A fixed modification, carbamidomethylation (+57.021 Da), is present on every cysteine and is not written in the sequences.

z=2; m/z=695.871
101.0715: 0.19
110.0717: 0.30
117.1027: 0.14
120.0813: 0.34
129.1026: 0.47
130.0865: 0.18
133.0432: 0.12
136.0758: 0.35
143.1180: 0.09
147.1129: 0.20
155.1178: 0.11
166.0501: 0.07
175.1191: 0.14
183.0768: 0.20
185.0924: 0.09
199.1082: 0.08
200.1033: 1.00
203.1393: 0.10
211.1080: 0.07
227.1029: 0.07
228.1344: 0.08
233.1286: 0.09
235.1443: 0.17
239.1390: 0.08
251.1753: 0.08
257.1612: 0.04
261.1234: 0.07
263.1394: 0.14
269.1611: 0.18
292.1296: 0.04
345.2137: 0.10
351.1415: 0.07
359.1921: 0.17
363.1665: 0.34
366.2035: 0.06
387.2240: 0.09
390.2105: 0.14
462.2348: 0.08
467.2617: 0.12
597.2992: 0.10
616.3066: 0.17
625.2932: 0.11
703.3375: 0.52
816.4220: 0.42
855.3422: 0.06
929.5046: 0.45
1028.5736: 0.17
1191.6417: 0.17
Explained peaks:
mz,ion
101.0715,immonium Q
136.0758,immonium Y
175.1191,y_1
183.0768,b_2-NH3
185.0924,SP internal
199.1082,PE-CO internal
200.1033,b_2
227.1029,PE internal
235.1443,YV-CO internal
263.1394,YV internal
292.1296,QY internal
363.1665,b_3
390.2105,y_4
462.2348,b_4
616.3066,y_6
703.3375,y_7
816.4220,y_8
929.5046,y_9
1028.5736,y_10
1191.6417,y_11
Interpretation: AQYVLISPEAGSR
Chance of being right: 0.99
Next best: none
Modifications: none
Matched intensity: 57%
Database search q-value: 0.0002
Protein's organism: Equus caballus
Measured neutral mass: 1389.727 Da
Order not fixed by the main ion series: A1-Q2, P8-E9, A10-S12

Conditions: The sample is from Equus caballus. Sample conditions: material: synovial fluid; extract: ProteoMiner depleted. The protease here was trypsin. Spectrometer: Q Exactive.